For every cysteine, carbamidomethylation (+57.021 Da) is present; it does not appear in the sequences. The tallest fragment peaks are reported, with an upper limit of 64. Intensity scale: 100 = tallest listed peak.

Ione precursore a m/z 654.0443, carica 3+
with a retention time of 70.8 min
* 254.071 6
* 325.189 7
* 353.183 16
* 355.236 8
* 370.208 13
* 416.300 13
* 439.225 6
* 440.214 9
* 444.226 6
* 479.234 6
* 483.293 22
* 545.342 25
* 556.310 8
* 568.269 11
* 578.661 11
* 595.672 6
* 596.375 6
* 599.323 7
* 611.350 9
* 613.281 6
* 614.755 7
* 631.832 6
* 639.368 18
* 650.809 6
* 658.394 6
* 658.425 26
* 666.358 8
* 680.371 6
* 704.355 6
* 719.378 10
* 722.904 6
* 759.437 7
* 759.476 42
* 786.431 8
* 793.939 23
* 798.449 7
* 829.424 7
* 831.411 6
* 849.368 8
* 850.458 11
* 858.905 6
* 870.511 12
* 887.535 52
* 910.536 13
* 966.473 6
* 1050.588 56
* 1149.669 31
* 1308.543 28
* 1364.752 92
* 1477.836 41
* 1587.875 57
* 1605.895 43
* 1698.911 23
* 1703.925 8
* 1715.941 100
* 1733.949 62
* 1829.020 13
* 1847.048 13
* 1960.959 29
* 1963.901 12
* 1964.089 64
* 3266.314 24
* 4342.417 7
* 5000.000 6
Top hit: LLQQISQVYQTIELKR
Confidence: 0.99
Modifications: none | Formula: C88H150N24O26 | Precursor mass error: -2.2 ppm | Explained intensity: 63% | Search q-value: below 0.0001 | Observed mass: 1959.111 Da | Order not shown by the fragments: L14-R16
Explained peaks:
* 254.071 6 "?"
* 325.189 7 "?"
* 353.183 16 "?"
* 355.236 8 "b3"
* 370.208 13 "int(LQQ)"
* 416.300 13 "y3"
* 439.225 6 "?"
* 440.214 9 "?"
* 444.226 6 "?"
* 479.234 6 "?"
* 483.293 22 "b4"
* 545.342 25 "y4"
* 556.310 8 "?"
* 568.269 11 "?"
* 578.661 11 "y14(3+)"
* 595.672 6 "?"
* 596.375 6 "b5"
* 599.323 7 "?"
* 611.350 9 "?"
* 613.281 6 "?"
* 614.755 7 "?"
* 631.832 6 "?"
* 639.368 18 "y10(2+)"
* 650.809 6 "?"
* 658.394 6 "?"
* 658.425 26 "y5"
* 666.358 8 "?"
* 680.371 6 "?"
* 704.355 6 "?"
* 719.378 10 "?"
* 722.904 6 "?"
* 759.437 7 "?"
* 759.476 42 "y6"
* 786.431 8 "?"
* 793.939 23 "?"
* 798.449 7 "?"
* 829.424 7 "?"
* 831.411 6 "?"
* 849.368 8 "?"
* 850.458 11 "?"
* 858.905 6 "?"
* 870.511 12 "y7-17"
* 887.535 52 "y7"
* 910.536 13 "b8"
* 966.473 6 "?"
* 1050.588 56 "y8"
* 1149.669 31 "y9"
* 1308.543 28 "?"
* 1364.752 92 "y11"
* 1477.836 41 "y12"
* 1587.875 57 "y13-18"
* 1605.895 43 "y13"
* 1698.911 23 "?"
* 1703.925 8 "?"
* 1715.941 100 "y14-18"
* 1733.949 62 "y14"
* 1829.020 13 "y15-18"
* 1847.048 13 "y15"
* 1960.959 29 "?"
* 1963.901 12 "?"
* 1964.089 64 "?"
* 3266.314 24 "?"
* 4342.417 7 "?"
* 5000.000 6 "?"

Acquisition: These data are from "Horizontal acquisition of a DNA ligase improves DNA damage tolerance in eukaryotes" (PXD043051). Species of origin: Adineta vaga. Proteins were proteolysed with trypsin. Spectra from timsTOF Pro.